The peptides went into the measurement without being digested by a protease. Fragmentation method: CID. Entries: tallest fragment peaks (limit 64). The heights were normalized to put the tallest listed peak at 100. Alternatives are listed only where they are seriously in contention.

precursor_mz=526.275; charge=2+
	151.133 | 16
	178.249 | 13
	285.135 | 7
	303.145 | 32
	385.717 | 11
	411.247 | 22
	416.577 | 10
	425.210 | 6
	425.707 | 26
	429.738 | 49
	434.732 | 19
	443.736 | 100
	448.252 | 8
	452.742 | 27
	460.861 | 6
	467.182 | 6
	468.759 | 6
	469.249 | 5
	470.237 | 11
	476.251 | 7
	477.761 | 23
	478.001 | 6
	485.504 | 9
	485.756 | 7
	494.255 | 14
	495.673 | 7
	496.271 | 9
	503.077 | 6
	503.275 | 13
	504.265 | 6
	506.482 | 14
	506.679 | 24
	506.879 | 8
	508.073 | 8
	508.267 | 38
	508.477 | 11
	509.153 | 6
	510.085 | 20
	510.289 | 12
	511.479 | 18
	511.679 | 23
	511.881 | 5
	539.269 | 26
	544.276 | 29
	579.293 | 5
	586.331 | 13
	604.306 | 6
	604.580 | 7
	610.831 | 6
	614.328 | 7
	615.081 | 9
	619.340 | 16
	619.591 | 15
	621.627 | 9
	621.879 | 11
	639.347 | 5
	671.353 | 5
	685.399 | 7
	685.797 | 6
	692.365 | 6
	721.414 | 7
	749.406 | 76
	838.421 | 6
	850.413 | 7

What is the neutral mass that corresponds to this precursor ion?
With 1.00728 as the proton mass, (m/z − 1.00728) × 2 = 1050.535 Da.

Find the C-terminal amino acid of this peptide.
Residue: phenylalanine (F).

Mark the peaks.
- 285.135: y(2)-H2O
- 303.145: y(2)
- 434.732: b(8)-H2O^2
- 443.736: b(8)^2
- 539.269: b(5)
- 614.328: y(5)
- 721.414: a(7)
- 749.406: b(7)
- 838.421: y(7)

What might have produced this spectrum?
GRHSTPLHF (confidence 0.99)

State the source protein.
Poly [ADP-ribose] polymerase tankyrase-1 (TNKS, O95271), residues 682 to 690.

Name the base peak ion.
m/z 443.736 represents b(8)^2, namely the first 8 residues (GRHSTPLH), charge 2+.

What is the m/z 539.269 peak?
For m/z 539.269, the assignment is b(5): the first 5 residues (GRHST), charge 1+.